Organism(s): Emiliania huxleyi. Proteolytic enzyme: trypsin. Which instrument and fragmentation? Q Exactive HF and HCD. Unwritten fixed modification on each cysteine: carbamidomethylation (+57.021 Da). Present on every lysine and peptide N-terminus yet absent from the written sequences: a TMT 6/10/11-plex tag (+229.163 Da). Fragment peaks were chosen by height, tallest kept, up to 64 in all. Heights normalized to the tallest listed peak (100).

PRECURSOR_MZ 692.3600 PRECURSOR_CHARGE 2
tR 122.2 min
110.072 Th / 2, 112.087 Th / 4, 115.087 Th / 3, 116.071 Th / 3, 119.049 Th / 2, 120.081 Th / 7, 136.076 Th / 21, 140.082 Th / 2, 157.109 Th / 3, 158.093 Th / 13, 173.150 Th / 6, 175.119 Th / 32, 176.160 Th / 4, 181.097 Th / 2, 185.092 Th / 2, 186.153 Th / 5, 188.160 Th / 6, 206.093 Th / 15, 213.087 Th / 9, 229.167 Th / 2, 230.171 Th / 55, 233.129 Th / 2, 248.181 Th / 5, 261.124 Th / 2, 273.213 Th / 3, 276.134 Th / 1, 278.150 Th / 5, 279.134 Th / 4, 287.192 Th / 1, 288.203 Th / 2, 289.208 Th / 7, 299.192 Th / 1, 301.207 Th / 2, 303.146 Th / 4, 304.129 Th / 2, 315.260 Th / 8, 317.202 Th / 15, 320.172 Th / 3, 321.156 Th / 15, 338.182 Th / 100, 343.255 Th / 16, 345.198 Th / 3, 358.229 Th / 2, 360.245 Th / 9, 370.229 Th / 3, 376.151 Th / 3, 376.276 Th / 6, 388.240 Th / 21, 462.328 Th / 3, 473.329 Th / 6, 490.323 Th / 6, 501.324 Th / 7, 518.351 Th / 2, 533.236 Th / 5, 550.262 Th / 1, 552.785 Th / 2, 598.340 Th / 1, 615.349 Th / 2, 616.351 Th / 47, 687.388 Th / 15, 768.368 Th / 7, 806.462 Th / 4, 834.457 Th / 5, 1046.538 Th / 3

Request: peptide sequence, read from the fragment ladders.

From precursor m/z 692.3600 and charge 2+, the neutral mass comes to 1382.705 Da.

y series, C-terminal end first, starting from the mass of water plus a proton (19.018):
y1 175.119: +156.101 = R
y2 338.182: +163.063 = Y
y4 550.262: +212.080 = a gap consistent with D + P
y6 768.368: +218.106 = a gap consistent with A + F
Mass difference, last y ion to MH+: 615.34 = a gap, not read here

The b series goes from the N-terminus, and its starting value is a proton (1.007):
b1 317.202: +316.195 = S with the terminal +229.16
b2 388.240: +71.038 = A
b3 501.324: +113.084 = L/I
b4 616.351: +115.027 = D
b5 687.388: +71.037 = A
b6 834.457: +147.069 = F
b8 1046.538: +212.081 = a gap consistent with D + P
Final b -> MH+ less water: 319.16 = a gap consistent with R + Y

The steps fix SALDAF[212.081]YR, where a mass stands for residues that they leave open. I and L are not distinguished.

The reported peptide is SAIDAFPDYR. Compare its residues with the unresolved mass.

212.081 = PD (calculated 212.080)
The peptide's calculated mass is 1382.703 Da.

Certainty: 0.99
Fragment annotation: 112.087 imm R-NH3, 120.081 imm F, 136.076 imm Y, 157.109 y(1)-H2O, 158.093 y(1)-NH3, 175.119 y(1), 185.092 int(PD-CO), 213.087 int(PD), 230.171 whole tag, 289.208 a(1), 317.202 b(1), 320.172 y(2)-H2O, 321.156 y(2)-NH3, 338.182 y(2), 360.245 a(2), 370.229 b(2)-H2O, 376.151 int(PDY), 388.240 b(2), 473.329 a(3), 501.324 b(3), 533.236 y(4)-NH3, 550.262 y(4), 598.340 b(4)-H2O, 616.351 b(4), 687.388 b(5), 768.368 y(6), 806.462 a(6), 834.457 b(6), 1046.538 b(8)